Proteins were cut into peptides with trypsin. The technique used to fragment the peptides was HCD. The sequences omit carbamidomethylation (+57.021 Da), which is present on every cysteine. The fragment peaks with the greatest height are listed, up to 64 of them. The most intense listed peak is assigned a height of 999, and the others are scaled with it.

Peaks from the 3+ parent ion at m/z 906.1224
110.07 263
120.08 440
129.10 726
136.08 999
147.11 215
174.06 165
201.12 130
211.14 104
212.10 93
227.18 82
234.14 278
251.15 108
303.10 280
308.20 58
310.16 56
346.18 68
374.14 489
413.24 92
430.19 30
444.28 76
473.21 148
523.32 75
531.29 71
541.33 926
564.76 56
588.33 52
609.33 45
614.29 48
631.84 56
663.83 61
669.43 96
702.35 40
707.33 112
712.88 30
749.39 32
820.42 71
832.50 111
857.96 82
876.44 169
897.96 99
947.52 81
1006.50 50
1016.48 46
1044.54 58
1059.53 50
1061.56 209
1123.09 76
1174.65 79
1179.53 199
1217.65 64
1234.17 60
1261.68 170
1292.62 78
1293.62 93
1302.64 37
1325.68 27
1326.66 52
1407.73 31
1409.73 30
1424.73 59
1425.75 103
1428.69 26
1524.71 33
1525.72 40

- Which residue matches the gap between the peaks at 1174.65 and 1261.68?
  For a gap of 87.03, the match is serine (S), with residue mass 87.03.

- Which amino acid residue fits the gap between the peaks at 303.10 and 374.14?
  Taking the difference yields 71.04, in agreement with alanine (A), residue mass 71.04.

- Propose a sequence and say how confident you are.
  (ac)-MEAVKTFNSELYSLNDYKPPISK (confident, 99%)

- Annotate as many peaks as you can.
  Imm-F	120.08
y1-H2O	129.10
Imm-Y	136.08
y1	147.11
b1	174.06
int SL	201.12
int PI	211.14
y2	234.14
b2	303.10
int PPI	308.20
b3	374.14
int SLND	430.19
y4	444.28
b4	473.21
y5-H2O	523.32
y9²⁺	531.29
y5	541.33
y6	669.43
b6	702.35
y12²⁺	712.88
y7	832.50
y8	947.52
y9-NH3	1044.54
y9	1061.56
y10	1174.65
b10	1179.53
y11	1261.68
b11	1292.62
b11 isotope	1293.62
y12	1424.73
b13-H2O	1524.71
b13-H2O isotope	1525.72

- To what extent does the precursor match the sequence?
  Theory gives m/z 906.1228; the error is then -0.4 ppm.

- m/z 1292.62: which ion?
  Peak at m/z 1292.62, assigned b11: the first 11 residues (MEAVKTFNSEL), charge 1+.

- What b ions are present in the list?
  b1, b2, b3, b4, b6, b10 and b11.